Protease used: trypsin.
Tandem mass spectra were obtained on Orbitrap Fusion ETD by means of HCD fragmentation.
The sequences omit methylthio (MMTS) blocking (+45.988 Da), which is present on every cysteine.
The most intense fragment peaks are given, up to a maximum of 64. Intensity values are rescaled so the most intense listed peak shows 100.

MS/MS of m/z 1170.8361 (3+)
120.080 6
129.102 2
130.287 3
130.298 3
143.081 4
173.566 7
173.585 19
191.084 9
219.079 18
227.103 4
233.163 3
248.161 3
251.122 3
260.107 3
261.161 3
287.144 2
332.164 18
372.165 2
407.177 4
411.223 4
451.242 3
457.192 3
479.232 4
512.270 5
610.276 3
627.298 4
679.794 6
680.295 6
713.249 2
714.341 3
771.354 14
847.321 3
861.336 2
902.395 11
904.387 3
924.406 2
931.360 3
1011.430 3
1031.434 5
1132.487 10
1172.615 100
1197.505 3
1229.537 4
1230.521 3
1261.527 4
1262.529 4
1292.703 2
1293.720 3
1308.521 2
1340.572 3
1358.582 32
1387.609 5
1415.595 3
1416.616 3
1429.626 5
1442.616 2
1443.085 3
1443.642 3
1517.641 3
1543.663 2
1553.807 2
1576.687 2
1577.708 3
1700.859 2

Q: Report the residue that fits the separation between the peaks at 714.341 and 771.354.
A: For a gap of 57.013, the match is glycine (G), with residue mass 57.021.

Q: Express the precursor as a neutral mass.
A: 3509.486 Da, which is the difference m/z − 1.00728 multiplied by 3.

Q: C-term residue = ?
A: Lysine [K].

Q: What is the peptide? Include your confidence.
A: SMLFMQWGQIVDHDMDFAPETEMGSDTYTK
Certainty: 99%
Lower-ranked matches: nothing close

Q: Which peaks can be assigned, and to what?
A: 120.080 = imm F | 129.102 = y1-18 | 191.084 = a2 | 219.079 = b2 | 227.103 = internal-PE | 233.163 = internal-LF-28 | 248.161 = y2 | 260.107 = internal-MQ | 261.161 = internal-LF | 332.164 = b3 | 372.165 = internal-QWG | 407.177 = internal-FMQ | 411.223 = y3 | 451.242 = a4 | 457.192 = internal-PETE | 479.232 = b4 | 512.270 = y4 | 610.276 = b5 | 627.298 = y5 | 679.794 = y12^2 | 680.295 = y12^2 13C | 714.341 = y6 | 771.354 = y7 | 902.395 = y8 | 924.406 = b7 | 1031.434 = y9 | 1132.487 = y10 | 1261.527 = y11 | 1262.529 = y11 13C | 1340.572 = y12-18 | 1358.582 = y12 | 1429.626 = y13 | 1442.616 = b25^2 | 1576.687 = y14

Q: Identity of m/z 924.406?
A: m/z 924.406: b7, the first 7 residues (SMLFMQW), charge 1+.

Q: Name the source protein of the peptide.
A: Lactoperoxidase (Lpo, Q5SW46), residues 212 to 241.